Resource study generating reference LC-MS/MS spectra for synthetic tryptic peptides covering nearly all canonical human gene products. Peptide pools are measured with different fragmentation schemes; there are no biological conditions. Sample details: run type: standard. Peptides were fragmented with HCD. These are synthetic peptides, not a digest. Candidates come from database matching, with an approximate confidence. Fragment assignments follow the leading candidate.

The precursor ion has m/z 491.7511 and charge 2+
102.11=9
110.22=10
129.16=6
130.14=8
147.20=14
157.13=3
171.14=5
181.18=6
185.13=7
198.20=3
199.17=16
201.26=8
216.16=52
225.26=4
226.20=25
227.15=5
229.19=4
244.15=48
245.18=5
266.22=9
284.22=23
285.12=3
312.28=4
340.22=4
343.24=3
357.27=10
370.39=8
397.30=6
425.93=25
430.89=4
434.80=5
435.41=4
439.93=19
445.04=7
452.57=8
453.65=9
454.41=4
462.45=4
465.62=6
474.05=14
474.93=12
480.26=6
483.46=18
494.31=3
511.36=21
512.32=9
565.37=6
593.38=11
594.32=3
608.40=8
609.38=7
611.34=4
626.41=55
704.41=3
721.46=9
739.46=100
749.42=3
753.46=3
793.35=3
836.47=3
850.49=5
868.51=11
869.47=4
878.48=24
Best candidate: NELDNLHK
Reliability: tentative
Neutral mass: 981.488 Da